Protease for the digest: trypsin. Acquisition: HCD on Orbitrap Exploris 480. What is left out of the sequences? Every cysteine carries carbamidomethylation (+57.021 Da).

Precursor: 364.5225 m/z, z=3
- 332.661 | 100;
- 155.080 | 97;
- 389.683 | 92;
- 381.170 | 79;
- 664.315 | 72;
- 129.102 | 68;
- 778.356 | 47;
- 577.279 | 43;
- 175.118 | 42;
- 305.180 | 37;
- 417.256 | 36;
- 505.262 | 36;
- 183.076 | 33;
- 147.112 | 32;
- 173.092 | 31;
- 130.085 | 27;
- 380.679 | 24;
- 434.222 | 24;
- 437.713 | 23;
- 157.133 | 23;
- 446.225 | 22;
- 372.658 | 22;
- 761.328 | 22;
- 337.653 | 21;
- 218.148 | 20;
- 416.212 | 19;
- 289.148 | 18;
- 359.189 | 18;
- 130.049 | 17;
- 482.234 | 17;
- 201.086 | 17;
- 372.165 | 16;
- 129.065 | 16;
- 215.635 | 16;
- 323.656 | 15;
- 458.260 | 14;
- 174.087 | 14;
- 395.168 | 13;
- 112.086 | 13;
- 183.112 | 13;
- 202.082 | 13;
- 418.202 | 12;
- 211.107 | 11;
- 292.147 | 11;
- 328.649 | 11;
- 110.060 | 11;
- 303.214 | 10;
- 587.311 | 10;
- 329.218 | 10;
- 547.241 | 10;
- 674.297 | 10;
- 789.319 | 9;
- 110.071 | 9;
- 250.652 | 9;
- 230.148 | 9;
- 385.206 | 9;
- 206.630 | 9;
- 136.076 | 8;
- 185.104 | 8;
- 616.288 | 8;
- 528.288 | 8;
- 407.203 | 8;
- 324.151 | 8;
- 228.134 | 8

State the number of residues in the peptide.
It contains 10 residues.

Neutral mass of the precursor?
1090.546 Da, from (m/z − 1.00728) × 3.

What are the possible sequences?
TKEVEAESAK
Match confidence: secure, 99%

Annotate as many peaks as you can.
129.102 [y1-H2O], 130.085 [y1-NH3], 147.112 [y1], 218.148 [y2], 230.148 [b2], 305.180 [y3], 359.189 [b3], 416.212 [y4-H2O], 434.222 [y4], 437.713 [b8²⁺], 458.260 [b4], 505.262 [y5], 587.311 [b5], 616.288 [y6-H2O]
Another precursor seems to contribute: EALNSCNKR (3+, m/z 364.51): 175.118 [y1], 201.086 [b2], 303.214 [y2], 417.256 [y3], 664.315 [y5], 778.356 [y6], 789.319 [b7]